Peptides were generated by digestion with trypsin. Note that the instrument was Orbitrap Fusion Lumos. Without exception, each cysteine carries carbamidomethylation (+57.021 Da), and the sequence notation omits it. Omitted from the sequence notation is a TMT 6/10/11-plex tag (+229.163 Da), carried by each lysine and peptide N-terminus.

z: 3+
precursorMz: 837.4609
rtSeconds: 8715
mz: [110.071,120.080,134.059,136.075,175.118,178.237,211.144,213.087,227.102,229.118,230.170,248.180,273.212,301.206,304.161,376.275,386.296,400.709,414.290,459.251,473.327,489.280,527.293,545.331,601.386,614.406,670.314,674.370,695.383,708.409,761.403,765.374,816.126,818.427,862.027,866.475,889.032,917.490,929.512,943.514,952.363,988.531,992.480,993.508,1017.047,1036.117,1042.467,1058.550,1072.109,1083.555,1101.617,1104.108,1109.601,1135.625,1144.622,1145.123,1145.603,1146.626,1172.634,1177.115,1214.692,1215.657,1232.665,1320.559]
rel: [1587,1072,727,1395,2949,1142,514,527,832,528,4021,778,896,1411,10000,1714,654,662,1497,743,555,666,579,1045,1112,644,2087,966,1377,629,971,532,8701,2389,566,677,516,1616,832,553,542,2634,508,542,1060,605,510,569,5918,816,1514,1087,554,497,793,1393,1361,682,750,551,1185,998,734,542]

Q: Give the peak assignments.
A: 175.118 is y_1 +R, 304.161 is y_2 +E, 670.314 is y_6, 301.206 is b_1 +A, 414.290 is b_2 +I, 545.331 is b_3 +M, 674.370 is b_4 +E, 761.403 is b_5 +S, 818.427 is b_6 +G, 917.490 is b_7 +V, 988.531 is b_8 +A, 1101.617 is b_9 +I, 1214.692 is b_10 +L, 1104.108 is b_19^2, 1135.625 is y_10-CH4SO, 1232.665 is y_11-CH4SO, 866.475 is y_16-H2O^2, 273.212 is a_1, 386.296 is a_2, 816.126 is precursor-CH4SO^3, 230.170 is whole tag

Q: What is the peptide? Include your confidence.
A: AIMESGVAILPLLM(+15.99)RPPGDER
ID confidence: 99%
Not ruled out: none

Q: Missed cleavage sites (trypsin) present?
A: No.

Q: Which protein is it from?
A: Carboxylesterase 5A (CES5A, Q8I034), residues 248 to 268 (shared; other genes: 1).